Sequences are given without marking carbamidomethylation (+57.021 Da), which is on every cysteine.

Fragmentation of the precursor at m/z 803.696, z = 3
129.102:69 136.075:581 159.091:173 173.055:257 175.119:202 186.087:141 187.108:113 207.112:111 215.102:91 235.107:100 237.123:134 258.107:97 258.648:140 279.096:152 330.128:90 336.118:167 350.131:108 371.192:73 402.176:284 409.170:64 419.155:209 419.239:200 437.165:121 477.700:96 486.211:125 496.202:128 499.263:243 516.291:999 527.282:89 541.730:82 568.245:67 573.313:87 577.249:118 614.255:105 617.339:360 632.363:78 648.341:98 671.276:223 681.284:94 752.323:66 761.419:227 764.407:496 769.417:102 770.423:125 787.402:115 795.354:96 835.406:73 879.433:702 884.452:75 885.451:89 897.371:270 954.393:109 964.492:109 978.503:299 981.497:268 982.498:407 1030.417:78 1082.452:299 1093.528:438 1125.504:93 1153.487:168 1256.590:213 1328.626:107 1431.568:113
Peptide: TYHPDGPEGQAYDVDFTPPFR (prob. 99%)
Modified residues: none
Calculated mass: 2408.0709 Da
Matched intensity: 70%
Protein match: Lysine--tRNA ligase (KARS1, Q15046)
Residues: 372-392
Species: Homo sapiens
Observed mass: 2408.066 Da
Order not shown by the fragments: T1-H3, P4-D5, P7-E8, P19-F20
Annotated peaks: 136.075 (Imm-Y), 173.055 (internal DG), 175.119 (y1), 186.087 (internal GQ), 187.108 (internal DV-CO), 207.112 (internal AY-CO), 215.102 (internal DV), 235.107 (internal AY), 237.123 (a2), 258.648 (y4++), 279.096 (internal YD), 330.128 (internal DVD), 350.131 (internal AYD), 402.176 (b3), 419.239 (y3), 477.700 (b9++), 496.202 (internal PDGPE), 499.263 (y4-NH3), 516.291 (y4), 541.730 (b10++), 568.245 (b11-H2O++), 577.249 (b11++), 614.255 (b5), 617.339 (y5), 671.276 (b6), 764.407 (y6), 879.433 (y7), 897.371 (b8), 954.393 (b9), 978.503 (y8), 1082.452 (b10), 1093.528 (y9), 1153.487 (b11), 1256.590 (y10), 1431.568 (b13)

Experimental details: The specimen is from Homo sapiens. Conditions of this sample: clinical group: histologically normal; time: adult; material: monocytes; extract: basic reversed-phase peptide fractionation; method: basic reversed-phase fractionation, LTQ Orbitrap Elite; fraction: 07. Precursor fragmentation: HCD.